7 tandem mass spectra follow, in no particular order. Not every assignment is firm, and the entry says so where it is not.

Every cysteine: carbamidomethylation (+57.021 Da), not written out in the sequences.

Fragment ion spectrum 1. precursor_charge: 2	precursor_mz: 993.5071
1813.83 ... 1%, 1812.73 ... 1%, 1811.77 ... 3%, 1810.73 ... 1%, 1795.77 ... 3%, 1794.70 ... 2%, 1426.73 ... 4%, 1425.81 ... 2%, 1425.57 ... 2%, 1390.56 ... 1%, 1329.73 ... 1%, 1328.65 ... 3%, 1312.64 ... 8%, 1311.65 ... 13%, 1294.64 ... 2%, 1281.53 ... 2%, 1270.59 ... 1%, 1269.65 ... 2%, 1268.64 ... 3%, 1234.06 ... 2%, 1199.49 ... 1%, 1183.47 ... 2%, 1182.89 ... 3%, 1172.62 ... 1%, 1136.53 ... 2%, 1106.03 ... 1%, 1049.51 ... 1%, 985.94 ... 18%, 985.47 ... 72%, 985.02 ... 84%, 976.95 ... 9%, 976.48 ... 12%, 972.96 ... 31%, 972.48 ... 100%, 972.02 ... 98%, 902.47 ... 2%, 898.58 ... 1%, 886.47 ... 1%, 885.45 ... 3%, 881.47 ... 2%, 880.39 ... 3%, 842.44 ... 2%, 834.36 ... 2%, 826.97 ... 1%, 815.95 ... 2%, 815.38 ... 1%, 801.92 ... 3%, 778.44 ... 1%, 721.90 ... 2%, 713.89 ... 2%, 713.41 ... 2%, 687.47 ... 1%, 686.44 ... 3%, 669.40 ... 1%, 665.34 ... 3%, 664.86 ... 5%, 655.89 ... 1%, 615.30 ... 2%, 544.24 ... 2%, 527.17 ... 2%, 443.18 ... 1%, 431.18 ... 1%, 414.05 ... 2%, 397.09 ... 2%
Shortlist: {"(+43.01)-MQQLNPSEISELIRER": "more likely than not"}
Peak identities: y11++ (664.86) | y5+ (686.44) | y5+ isotope (687.47) | y7-NH3+ (885.45) | y7-NH3+ isotope (886.47) | y7+ (902.47) | precursor-NH3++ (985.47) | y11-NH3+ (1311.65) | y11-NH3+ isotope (1312.64) | y11+ (1328.65) | y11+ isotope (1329.73) | y12-NH3+ (1425.57)

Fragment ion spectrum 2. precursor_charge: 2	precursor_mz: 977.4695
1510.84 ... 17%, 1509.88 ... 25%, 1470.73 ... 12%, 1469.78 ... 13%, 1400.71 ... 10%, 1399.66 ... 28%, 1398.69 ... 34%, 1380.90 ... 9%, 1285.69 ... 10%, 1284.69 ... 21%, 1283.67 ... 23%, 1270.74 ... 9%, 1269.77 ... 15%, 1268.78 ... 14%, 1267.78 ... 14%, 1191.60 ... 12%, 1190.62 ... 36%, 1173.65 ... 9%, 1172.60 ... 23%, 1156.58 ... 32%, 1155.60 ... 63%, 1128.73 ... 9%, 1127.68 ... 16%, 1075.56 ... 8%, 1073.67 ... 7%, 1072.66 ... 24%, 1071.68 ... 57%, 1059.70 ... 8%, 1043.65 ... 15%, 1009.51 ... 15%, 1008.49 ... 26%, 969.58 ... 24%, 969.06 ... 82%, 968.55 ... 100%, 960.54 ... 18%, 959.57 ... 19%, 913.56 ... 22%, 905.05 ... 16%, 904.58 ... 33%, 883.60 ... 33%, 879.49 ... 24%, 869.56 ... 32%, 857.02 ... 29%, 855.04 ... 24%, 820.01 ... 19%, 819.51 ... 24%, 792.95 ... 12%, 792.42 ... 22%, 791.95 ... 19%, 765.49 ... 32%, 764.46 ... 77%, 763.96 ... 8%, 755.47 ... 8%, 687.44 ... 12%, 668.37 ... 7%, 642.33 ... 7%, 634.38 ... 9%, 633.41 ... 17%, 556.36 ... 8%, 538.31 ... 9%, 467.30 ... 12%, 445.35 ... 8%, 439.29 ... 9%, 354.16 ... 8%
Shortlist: {"EIELADKFEN(+0.98)MGAQMVK": "almost certain"}
Mods: deamidation on N10
Matched intensity: 53%
Source protein: Chaperonin GroEL (groEL, A0A1E7YW66)
Peak identities: b3-H2O+ (354.16) | b4-H2O+ (467.30) | b5-H2O+ (538.31) | b5+ (556.36) | y6+ (633.41) | y6+ isotope (634.38) | y11++ (642.33) | y7+ (764.46) | y7+ isotope (765.49) | y14++ (791.95) | b15++ (855.04) | y8+ (879.49) | b16++ (904.58) | precursor-H2O++ (968.55) | y9+ (1008.49) | y9+ isotope (1009.51) | b9+ (1075.56) | y10+ (1155.60) | y10+ isotope (1156.58) | b10-H2O+ (1172.60) | b10-H2O+ isotope (1173.65) | b10+ (1190.62) | b10+ isotope (1191.60) | y11+ (1283.67) | y11+ isotope (1284.69) | y12+ (1398.69) | y12+ isotope (1399.66) | y13+ (1469.78) | y13+ isotope (1470.73)

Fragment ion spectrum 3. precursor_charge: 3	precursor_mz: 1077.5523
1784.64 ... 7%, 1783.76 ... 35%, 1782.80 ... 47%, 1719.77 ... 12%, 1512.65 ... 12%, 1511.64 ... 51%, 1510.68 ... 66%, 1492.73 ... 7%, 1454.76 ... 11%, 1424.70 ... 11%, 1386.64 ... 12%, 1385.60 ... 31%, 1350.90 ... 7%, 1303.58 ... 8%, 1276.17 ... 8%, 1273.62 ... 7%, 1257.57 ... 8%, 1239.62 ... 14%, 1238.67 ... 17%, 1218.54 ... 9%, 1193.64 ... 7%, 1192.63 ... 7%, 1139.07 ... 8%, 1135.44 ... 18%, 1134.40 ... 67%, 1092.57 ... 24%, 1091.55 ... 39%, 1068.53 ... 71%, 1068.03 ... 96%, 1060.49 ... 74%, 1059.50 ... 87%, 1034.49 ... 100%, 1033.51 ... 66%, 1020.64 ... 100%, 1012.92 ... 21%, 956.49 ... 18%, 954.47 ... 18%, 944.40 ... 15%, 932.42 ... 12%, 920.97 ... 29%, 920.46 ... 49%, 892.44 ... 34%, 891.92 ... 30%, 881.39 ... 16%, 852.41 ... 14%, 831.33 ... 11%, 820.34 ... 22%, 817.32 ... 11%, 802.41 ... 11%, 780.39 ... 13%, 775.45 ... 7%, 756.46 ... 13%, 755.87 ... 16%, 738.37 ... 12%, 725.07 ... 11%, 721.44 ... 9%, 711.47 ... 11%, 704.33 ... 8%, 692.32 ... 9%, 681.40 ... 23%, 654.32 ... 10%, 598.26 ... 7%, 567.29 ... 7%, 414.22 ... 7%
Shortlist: {"ERAVAALGGEPQGAVITVPAYFDDAQR(+0.98)QATK": "less likely", "ERAVAALGGEPQGAVITVPAYFDDAQ(+0.98)RQATK": "less likely", "ERAVAALGGEPQGAVITVPAYFDDAQRQ(+0.98)ATK": "less likely"}
These differ only in where the modification sits.
Peak identities for the first candidate: b6+ (598.26) | b14++ (654.32) | b15++ (704.33) | b7+ (711.47) | y13++ (756.46) | b17-NH3++ or b17-H2O++ (802.41) | b20++ (944.40) | b10+ (954.47) | y9+ (1033.51) | y30+++ or b11-NH3+ (1034.49) | y21++ (1139.07) | b13-H2O+ (1218.54) | b29++ (1492.73) | b18+ (1719.77)

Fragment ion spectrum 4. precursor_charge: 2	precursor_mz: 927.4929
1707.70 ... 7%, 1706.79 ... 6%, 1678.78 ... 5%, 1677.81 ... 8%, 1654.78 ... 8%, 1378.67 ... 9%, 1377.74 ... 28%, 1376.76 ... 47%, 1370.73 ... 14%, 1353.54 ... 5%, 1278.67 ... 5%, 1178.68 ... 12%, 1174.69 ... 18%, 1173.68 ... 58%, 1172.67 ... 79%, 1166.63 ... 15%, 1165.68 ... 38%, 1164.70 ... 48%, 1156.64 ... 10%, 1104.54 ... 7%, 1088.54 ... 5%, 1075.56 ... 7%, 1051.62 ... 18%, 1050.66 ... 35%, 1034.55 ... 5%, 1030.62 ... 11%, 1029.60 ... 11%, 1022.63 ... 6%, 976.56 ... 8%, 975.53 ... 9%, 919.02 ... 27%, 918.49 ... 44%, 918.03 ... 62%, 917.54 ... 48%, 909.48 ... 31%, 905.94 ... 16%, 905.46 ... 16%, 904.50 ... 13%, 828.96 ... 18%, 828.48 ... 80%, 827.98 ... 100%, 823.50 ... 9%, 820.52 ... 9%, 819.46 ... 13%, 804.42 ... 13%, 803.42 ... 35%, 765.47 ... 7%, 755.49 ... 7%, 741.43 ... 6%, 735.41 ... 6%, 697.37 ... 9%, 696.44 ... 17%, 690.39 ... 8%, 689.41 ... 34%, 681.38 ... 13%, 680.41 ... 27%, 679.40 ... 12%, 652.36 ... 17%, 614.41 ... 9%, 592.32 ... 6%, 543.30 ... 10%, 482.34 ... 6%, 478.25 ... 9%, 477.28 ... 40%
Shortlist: {"VVPAERLWVNPDCGLK as its M+1 isotope": "almost certain"}
Mods: only the fixed ones
Matched intensity: 44%
Source protein: 5-methyltetrahydropteroyltriglutamate--homocysteine methyltransferase (metE, A0A1E7YXM6)
Peak identities: y4+ (477.28) | y5+ (592.32) | b6+ (652.36) | y11++ (679.40) | y6+ (689.41) | y6+ isotope (690.39) | b7+ (765.47) | y7+ (803.42) | y7+ isotope (804.42) | y14++ (827.98) | precursor-H2O++ (918.03) | a9+ (1022.63) | b9+ (1050.66) | b9+ isotope (1051.62) | y9+ (1088.54) | b10+ (1164.70) | b10+ isotope (1165.68) | b12+ (1376.76) | b12+ isotope (1377.74) | y14+ (1654.78) | b15+ (1706.79) | b15+ isotope (1707.70)

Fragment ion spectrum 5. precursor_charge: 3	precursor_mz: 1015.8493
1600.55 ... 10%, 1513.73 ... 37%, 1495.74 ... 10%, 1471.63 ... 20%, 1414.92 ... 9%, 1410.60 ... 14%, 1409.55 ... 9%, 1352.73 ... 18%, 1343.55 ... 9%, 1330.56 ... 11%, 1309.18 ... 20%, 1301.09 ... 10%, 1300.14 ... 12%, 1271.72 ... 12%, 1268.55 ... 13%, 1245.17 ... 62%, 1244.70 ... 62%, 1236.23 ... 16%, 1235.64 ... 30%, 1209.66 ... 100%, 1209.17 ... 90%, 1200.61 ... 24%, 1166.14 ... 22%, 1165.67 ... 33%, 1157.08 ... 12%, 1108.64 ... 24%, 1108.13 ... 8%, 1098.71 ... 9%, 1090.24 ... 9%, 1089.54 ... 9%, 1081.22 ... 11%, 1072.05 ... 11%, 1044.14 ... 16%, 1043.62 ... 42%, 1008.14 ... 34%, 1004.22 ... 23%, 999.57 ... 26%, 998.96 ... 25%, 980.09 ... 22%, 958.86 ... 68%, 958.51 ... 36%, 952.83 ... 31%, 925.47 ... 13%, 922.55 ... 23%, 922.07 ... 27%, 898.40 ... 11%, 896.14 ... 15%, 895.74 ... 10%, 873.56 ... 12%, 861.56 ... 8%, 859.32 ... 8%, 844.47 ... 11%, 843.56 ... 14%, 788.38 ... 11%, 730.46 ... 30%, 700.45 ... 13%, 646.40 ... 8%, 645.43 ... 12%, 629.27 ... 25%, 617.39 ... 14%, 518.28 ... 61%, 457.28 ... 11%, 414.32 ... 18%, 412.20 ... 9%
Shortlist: no reliable match

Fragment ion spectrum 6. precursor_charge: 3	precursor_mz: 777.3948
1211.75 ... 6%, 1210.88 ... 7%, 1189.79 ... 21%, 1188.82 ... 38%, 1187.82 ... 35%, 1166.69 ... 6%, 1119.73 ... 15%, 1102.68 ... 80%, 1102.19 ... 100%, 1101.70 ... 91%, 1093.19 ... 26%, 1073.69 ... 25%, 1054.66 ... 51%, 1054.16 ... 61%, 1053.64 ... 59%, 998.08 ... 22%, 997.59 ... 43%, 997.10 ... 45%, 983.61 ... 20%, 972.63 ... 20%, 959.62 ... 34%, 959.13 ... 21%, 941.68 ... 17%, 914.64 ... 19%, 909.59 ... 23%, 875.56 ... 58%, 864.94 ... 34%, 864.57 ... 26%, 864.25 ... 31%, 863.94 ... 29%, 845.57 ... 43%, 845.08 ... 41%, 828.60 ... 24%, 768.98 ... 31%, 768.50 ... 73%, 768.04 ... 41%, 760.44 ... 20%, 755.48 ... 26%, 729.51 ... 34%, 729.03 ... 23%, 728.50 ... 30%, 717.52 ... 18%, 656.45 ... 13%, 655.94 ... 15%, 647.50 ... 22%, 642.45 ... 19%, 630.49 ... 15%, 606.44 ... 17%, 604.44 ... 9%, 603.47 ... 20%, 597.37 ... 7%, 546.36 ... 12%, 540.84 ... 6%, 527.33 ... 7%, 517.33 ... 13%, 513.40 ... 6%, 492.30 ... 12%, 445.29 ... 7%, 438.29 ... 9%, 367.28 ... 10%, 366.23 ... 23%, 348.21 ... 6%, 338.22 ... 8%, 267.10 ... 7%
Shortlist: {"SHIN(+0.98)FQRVPMVDTSNPFIAR": "about even", "SHINFQ(+0.98)RVPMVDTSNPFIAR": "less likely"}
These differ only in where the modification sits.
Peak identities for the first candidate: b3+ (338.22) | b8++ (492.30) | b9++ (540.84) | b10-H2O++ (597.37) | y5+ (603.47) | y5+ isotope (604.44) | b10++ (606.44) | b11++ (655.94) | y6+ (717.52) | b6+ (728.50) | b15++ (864.25) | b8+ (983.61) | y17++ (997.10) | y18++ (1053.64) | y10+ (1119.73)

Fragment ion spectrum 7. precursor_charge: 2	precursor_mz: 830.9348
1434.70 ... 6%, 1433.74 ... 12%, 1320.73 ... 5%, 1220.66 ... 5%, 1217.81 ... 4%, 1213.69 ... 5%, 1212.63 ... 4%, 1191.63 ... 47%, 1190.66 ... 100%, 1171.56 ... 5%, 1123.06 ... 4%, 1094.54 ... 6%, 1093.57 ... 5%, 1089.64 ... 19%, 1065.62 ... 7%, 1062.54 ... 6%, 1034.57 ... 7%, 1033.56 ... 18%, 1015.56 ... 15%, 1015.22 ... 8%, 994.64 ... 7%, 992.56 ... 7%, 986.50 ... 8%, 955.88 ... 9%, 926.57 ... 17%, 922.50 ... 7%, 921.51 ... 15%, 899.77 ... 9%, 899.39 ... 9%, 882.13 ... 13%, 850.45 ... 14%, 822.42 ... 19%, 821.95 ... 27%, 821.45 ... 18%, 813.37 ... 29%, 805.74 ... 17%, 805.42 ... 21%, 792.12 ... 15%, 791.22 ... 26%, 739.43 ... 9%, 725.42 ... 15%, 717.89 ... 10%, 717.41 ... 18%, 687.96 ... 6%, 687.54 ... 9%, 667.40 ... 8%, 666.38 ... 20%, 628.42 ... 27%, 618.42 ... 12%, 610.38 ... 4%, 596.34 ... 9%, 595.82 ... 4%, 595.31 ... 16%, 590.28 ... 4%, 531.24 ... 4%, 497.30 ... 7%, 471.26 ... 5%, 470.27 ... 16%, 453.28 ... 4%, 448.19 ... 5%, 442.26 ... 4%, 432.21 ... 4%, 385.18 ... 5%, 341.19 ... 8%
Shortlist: {"IINEPTAAALAFGEDK as its M+1 isotope": "almost certain"}
Mods: none
Matched intensity: 48%
Source protein: Chaperone protein DnaK (dnaK, A0A1E7YMD0)
Peak identities: b3+ (341.19) | a4+ (442.26) | y4+ (448.19) | b4-NH3+ (453.28) | b4+ (470.27) | b4+ isotope (471.26) | y5+ (595.31) | y12++ (595.82) | y6+ (666.38) | y6+ isotope (667.40) | y14++ (717.41) | b7+ (739.43) | precursor-H2O++ (821.45) | precursor-NH3++ (822.42) | y8+ (850.45) | y9+ (921.51) | y9+ isotope (922.50) | y10+ (992.56) | b10+ (994.64) | b11+ (1065.62) | y11+ (1093.57) | y12+ (1190.66) | y12+ isotope (1191.63) | b12+ (1212.63) | y14+ (1433.74) | y14+ isotope (1434.70)

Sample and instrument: The analysed material came from Acidithiobacillus caldus. Part of a biomining project studying planktonic and mineral-attached (biofilm) cells of acidophilic bacteria during chalcopyrite bioleaching, alone or in combinations and inoculation orders. This dataset holds proteomes of planktonic Acidithiobacillus caldus cells. Protein cleavage by trypsin. MS instrument: LTQ Orbitrap Elite. Expect fragment mass errors of up to 0.5 m/z.